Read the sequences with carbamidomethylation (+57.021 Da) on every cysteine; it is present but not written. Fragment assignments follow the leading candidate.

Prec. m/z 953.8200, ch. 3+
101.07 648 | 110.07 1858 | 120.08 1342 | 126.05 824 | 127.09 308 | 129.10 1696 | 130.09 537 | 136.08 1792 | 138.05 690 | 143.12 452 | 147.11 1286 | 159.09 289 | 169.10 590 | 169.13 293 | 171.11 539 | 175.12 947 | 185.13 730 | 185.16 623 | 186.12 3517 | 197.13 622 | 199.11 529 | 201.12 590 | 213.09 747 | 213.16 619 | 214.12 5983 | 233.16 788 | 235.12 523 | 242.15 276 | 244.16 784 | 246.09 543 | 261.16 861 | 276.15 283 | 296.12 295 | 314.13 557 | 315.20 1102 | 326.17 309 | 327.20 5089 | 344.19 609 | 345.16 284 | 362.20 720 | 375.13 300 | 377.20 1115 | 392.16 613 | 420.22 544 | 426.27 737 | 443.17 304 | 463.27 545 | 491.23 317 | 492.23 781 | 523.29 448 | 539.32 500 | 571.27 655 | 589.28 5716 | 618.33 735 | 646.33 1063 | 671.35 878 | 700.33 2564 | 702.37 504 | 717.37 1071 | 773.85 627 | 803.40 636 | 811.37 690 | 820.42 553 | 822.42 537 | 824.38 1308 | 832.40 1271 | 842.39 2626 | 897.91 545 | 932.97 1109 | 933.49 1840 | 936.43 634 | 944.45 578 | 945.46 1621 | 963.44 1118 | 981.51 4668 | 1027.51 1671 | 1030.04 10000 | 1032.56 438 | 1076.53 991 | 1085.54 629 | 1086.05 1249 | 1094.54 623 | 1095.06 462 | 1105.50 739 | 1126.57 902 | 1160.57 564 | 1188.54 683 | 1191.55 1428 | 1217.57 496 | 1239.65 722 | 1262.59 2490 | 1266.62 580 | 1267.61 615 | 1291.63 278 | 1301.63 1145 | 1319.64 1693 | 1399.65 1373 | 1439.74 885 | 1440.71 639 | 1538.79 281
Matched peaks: 175.12 y1 | 842.39 y7 | 1027.51 y9 | 1126.57 y10 | 1239.65 y11 | 1439.74 y13 | 1538.79 y14 | 981.51 y18^2 | 1030.04 y19^2 | 1266.62 y23^2 | 214.12 b2 | 327.20 b3 | 426.27 b4 | 671.35 b6 | 824.38 y7-18 | 1086.05 y20-17^2 | 523.29 b5-17 | 186.12 a2 | 143.12 int VA-28 | 171.11 int VA | 185.16 int VI-28 | 201.12 int TV | 213.16 int VI | 246.09 int NM | 345.16 int VNM | 375.13 int NME | 420.22 int PPPQ | 101.07 imm(Q) | 110.07 imm(H)
Suggested sequence: NVIVNMEPPPQTVAELVGKPSHQMSR selected as M+1 (probable, 85%); alternatively something else (unlikely, 15%)
Modifications: none
Molecular formula: C123H204N36O38S2
Explained intensity: 44%
Bond coverage: 13 of 25
Organism: Homo sapiens
Stretches of unproven order: N1-V2, N5-M6, P9-T12, A14-E15, G18-K19, P20-S25

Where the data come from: The sample was sourced from Homo sapiens. The sample: strain: HEK293; material: cells; extract: total proteome; method: SILAC labelling; fraction: 11. Enzymatic digestion was performed using trypsin. Fragmentation = HCD.